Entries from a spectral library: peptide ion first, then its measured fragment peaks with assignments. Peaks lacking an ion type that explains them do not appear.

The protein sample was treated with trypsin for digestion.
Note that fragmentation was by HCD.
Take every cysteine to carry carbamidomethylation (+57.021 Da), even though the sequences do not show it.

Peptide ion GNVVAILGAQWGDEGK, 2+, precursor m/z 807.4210
172.072 63 b(2)
271.141 81 b(3)
370.213 23 b(4)
441.246 24 b(5)
505.225 32 y(5)
537.307 23 b(6)-NH3
554.333 25 b(6)
691.304 56 y(6)
947.421 100 y(9)
1060.500 37 y(10)
1244.641 37 y(12)
Est. probability: 99%

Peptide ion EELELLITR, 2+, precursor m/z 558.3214
175.119 25 y(1)
197.129 8 internal IT-H2O
215.139 23 internal IT
231.098 52 a(2)
241.083 29 b(2)-H2O
243.135 54 internal EL
259.093 50 b(2)
259.141 11 y(2)-NH3
276.167 34 y(2)
354.167 35 b(3)-H2O
356.220 11 internal LEL
389.252 57 y(3)
483.210 18 b(4)-H2O
502.336 76 y(4)
615.420 100 y(5)
726.450 16 y(6)-H2O
744.463 85 y(6)
857.548 62 y(7)
Est. probability: 99%

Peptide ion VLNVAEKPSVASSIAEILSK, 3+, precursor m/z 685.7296
185.165 100 a(2)
213.160 88 b(2)
234.145 10 y(2)
327.202 21 b(3)
347.228 9 y(3)
660.387 23 y(6)
715.417 8 y(14) 2+
773.478 9 y(7)
815.448 12 y(16) 2+
913.487 12 y(18)-NH3 2+
922.015 8 y(18) 2+
922.515 11 y(18) 2+ M+1
1018.577 12 y(10)
1301.747 25 y(13)
Est. probability: 99%

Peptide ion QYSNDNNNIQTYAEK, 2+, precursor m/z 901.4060
229.093 29 internal NN
258.149 23 y(2)-H2O
264.137 100 a(2)
274.122 21 b(2)-H2O
276.154 28 y(2)
292.130 31 b(2)
347.193 58 y(3)
379.160 24 b(3)
510.258 62 y(4)
611.303 82 y(5)
739.362 60 y(6)
852.445 39 y(7)
892.401 40 prec-H2O 2+
966.503 46 y(8)
1194.591 32 y(10)
1309.589 24 y(11)
1510.705 50 y(13)
Est. probability: 99%